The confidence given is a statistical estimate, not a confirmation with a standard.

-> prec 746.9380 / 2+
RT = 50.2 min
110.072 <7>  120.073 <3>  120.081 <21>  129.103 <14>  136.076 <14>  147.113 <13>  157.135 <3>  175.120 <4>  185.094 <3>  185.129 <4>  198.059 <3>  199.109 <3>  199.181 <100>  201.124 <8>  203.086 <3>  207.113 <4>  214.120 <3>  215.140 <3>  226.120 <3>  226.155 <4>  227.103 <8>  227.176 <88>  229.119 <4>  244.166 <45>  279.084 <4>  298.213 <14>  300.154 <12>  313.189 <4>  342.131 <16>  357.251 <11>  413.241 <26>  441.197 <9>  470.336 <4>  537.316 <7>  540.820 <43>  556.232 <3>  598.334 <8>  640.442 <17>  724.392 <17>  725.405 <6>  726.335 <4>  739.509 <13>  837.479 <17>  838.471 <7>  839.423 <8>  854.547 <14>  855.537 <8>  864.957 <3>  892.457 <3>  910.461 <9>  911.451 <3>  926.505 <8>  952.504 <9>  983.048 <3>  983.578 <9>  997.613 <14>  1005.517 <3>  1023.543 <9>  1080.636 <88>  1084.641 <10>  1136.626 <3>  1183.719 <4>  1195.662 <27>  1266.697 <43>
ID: LLADPQ[Deamidated]DVGLLLPK (0.99)
Calculated monoisotopic mass: 1491.8548 Da; Mass error: +4.4 ppm; Explained intensity: 73%; Cleavages seen: 11 of 13; Protein's organism: Homo sapiens; Measured neutral mass: 1491.861 Da
Fragment assignments: 129.103 (y1-H2O), 147.113 (y1), 157.135 (internal LA-CO), 185.129 (internal LA), 199.109 (internal PQ[Deamidated]-CO), 199.181 (a2), 226.155 (y2-H2O), 227.103 (internal PQ[Deamidated]), 227.176 (b2), 244.166 (y2), 298.213 (b3), 300.154 (internal LAD), 342.131 (internal DPQ[Deamidated]), 357.251 (y3), 413.241 (b4), 441.197 (internal PQ[Deamidated]DV), 470.336 (y4), 540.820 (y10++), 598.334 (y11++), 640.442 (y6), 739.509 (y7), 910.461 (b9), 983.578 (y9), 1023.543 (b10), 1080.636 (y10), 1136.626 (b11), 1195.662 (y11), 1266.697 (y12)

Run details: The biological material was derived from Homo sapiens. Fragmentation mode: HCD.